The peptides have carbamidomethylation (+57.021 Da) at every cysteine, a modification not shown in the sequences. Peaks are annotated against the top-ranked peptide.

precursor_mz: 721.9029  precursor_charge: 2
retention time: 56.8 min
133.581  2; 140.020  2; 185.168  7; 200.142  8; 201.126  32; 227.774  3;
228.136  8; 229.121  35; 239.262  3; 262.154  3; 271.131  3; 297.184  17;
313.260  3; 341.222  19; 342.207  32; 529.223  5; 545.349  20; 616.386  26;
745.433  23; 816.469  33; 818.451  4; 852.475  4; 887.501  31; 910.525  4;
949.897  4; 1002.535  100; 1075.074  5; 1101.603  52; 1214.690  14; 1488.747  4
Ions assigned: 262.154: y2 +SR; 545.349: y5 +GLL; 616.386: y6 +A; 745.433: y7 +E; 816.469: y8 +A; 887.501: y9 +A; 1002.535: y10 +D; 1101.603: y11 +V; 1214.690: y12 +L; 229.121: b2 +N(+0.98)L; 342.207: b3 +L; 201.126: a2
Assignment: N(+0.98)LLVDAAEAGLLSR (confident, 99%)
Calculated mass: 1441.7777 Da; Precursor mass error: +9.4 ppm; Explained intensity: 79%; Protein match: Synaptotagmin-11 (SYT11, Q9BT88); Residues: 93-106; Precursor neutral mass: 1441.791 Da; Order taken from the database: N1-L2, G10-L12, S13-R14

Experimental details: The origin of the sample is Homo sapiens. Enzymatic digestion was performed using trypsin. The method of fragmentation was HCD.